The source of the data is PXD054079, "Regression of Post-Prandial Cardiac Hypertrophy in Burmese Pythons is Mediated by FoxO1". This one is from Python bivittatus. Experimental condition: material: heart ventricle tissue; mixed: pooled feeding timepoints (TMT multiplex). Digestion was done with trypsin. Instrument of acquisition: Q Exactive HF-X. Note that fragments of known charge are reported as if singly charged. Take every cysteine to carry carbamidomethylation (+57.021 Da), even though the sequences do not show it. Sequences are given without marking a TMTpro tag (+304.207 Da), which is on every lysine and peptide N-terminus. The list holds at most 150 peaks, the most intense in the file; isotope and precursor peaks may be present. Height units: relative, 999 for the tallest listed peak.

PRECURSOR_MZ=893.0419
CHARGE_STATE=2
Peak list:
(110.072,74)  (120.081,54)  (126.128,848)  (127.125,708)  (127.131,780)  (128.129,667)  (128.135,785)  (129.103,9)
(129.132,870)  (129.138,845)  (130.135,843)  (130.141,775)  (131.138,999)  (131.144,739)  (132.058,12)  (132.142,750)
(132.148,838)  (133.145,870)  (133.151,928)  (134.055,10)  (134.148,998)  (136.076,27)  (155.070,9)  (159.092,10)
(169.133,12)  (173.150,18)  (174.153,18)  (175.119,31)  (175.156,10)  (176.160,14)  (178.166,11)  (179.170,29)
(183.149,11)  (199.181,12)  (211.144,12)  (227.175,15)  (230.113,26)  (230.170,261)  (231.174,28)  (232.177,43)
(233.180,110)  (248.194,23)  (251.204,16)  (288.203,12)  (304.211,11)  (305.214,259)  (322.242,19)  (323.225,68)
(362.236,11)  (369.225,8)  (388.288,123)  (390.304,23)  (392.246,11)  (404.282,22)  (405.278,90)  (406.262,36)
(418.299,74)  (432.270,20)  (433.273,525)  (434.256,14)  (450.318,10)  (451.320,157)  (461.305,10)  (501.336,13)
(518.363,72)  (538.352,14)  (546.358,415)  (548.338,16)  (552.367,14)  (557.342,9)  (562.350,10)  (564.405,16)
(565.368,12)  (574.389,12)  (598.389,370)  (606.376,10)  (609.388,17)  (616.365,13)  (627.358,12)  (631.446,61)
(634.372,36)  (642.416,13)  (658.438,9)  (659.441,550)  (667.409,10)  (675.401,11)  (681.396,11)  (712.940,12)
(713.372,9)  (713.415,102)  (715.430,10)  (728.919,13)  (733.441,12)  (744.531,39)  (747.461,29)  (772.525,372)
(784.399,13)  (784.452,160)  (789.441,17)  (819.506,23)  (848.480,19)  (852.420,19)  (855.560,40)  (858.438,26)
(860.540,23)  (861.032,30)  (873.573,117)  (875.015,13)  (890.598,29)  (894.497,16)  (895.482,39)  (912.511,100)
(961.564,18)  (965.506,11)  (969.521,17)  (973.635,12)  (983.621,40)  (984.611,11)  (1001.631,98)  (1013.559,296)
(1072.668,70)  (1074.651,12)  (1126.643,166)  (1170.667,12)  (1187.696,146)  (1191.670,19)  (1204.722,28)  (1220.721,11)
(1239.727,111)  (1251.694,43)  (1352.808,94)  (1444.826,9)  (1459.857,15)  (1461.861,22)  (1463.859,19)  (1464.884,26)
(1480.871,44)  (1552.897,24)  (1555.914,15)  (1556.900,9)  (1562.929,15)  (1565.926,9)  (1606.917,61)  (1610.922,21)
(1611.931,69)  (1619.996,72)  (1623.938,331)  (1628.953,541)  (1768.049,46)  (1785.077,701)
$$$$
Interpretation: QLLITQADKF, probability 99%
Elemental formula: C70[13C]14H139N15[15N]4O22; Precursor mass error: -0.0 ppm; Share of listed intensity explained: 84%; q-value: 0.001; From protein: Myosin regulatory light chain 2, atrial isoform (MYL7, A0A9F2N141); Precursor neutral mass: 1784.069 Da; Residues whose order the peaks leave open: none
Fragment matches: imm. F at 120.08, tag reporter at 126.13, tag reporter at 127.13, tag reporter at 127.13, tag reporter at 128.13, tag reporter at 128.14, tag reporter at 129.13, tag reporter at 129.14, tag reporter at 130.14, tag reporter at 130.14, tag reporter at 131.14, tag reporter at 131.14, tag reporter at 132.14, tag reporter at 132.15, tag reporter at 133.15, tag reporter at 133.15, tag reporter at 134.15, LL-CO internal at 199.18, LL internal at 227.18, TQ internal at 230.11, cleaved tag at 305.21, a1 at 405.28, b1 at 433.27, a2 at 518.36, b2 at 546.36, DK internal at 548.34, y2 at 598.39, a3 at 631.45, b3-NH3 at 642.42, b3 at 659.44, y3 at 713.42, a4 at 744.53, b4 at 772.53, y4 at 784.45, b5-H2O at 855.56, b5 at 873.57, y5-NH3 at 895.48, y5 at 912.51, a6 at 973.64, b6-H2O at 983.62, b6-NH3 at 984.61, b6 at 1001.63, y6 at 1013.56, b7 at 1072.67, y7 at 1126.64, b8-NH3 at 1170.67, b8 at 1187.70, y8 at 1239.73, y9 at 1352.81, b9 at 1620.00, p at 1785.08